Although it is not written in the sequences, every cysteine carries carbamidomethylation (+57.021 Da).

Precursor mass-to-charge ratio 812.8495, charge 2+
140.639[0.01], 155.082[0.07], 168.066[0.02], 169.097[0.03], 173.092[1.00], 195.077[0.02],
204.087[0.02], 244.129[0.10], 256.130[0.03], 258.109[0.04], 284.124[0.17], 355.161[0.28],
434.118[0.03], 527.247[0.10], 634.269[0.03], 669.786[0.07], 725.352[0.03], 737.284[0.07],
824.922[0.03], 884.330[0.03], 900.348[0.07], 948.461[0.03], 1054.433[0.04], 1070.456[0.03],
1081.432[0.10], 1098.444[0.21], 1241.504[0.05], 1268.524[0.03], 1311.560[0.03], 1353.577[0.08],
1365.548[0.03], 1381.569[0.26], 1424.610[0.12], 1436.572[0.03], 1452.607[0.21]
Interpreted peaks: y3 +AGP = 244.13; y13 = 1365.55; b2 +AT = 173.09; b13 = 1381.57; b14 +A = 1452.61; b2-H2O = 155.08; a13 = 1353.58; a14 = 1424.61
Putative IDs:
* ATSELGLTDMDCSAGP, good
Mods: only the fixed ones
Formula: C64H105N17O28S2
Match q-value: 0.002
Order not shown by the fragments: A1-T2, E4-S13, G15-P16

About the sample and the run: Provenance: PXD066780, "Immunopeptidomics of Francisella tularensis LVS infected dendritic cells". Peptides analyzed as is, no protease digest. Source instrument: Q Exactive.